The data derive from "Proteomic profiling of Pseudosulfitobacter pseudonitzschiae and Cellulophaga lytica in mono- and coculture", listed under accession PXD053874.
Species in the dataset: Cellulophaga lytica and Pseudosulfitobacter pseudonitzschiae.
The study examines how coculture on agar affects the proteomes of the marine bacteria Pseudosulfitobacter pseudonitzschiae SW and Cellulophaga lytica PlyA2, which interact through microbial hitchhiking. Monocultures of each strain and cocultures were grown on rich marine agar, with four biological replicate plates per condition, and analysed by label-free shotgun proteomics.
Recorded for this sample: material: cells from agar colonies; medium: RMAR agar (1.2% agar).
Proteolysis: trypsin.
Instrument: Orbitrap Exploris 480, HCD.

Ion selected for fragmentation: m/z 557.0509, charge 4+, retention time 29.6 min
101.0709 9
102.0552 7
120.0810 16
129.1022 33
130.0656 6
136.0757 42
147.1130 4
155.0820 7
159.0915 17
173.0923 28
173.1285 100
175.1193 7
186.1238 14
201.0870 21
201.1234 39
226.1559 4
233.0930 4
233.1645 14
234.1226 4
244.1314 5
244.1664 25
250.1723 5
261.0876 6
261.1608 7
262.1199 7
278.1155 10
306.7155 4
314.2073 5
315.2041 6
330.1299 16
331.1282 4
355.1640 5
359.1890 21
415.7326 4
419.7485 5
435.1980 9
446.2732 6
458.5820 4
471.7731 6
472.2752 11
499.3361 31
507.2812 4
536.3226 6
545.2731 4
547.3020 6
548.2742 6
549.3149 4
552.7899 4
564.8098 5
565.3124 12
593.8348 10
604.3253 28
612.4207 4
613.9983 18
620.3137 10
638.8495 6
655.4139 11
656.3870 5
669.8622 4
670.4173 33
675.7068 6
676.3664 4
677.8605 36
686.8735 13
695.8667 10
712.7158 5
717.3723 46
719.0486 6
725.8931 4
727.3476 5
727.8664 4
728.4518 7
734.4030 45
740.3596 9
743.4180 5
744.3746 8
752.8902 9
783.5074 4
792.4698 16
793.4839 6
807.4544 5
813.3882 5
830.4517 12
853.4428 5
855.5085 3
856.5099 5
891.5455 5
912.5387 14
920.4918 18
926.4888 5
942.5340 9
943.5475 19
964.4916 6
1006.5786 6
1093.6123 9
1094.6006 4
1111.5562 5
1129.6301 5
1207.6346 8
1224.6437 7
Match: AEGKPEQIWDKILPGKMER 0.99
Mods: none
Calculated monoisotopic mass: 2224.1674 Da
Precursor mass error: +3.2 ppm
Share of listed intensity explained: 35%
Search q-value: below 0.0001
From protein: Elongation factor Ts (tsf, F0RC27)
Protein positions: 255-273
Taxon: Cellulophaga lytica
Observed mass: 2224.174 Da
Stretches of unproven order: A1-E2, G3-K4, P5-E6, G15-K16, M17-E18
Peaks accounted for:
  175.1193 y1
  435.1980 y3
  620.3137 y5
  717.3723 y6
  359.1890 y6++
  830.4517 y7
  415.7326 y7++
  943.5475 y8
  472.2752 y8++
  536.3226 y9++
  593.8348 y10++
  686.8735 y11++
  743.4180 y12++
  807.4544 y13++
  920.4918 y15++
  613.9983 y15+++
  675.7068 y17+++
  201.0870 b2
  740.3596 b7
  853.4428 b8
  677.8605 y11-H2O++
  734.4030 y12-H2O++
  173.0923 a2
  552.7899 p-NH3++++
  355.1640 PEQ internal
  101.0709 imm. Q
  102.0552 imm. E
  159.0915 imm. W
Probably co-isolated: TVLFNSDVHVGLAAPK, 3+, precursor 556.65. Ions: y1 147.1130, b2 201.1234, y2 244.1664, b3 314.2073, y3 315.2041, y7 655.4139, y8 792.4698, y9 891.5455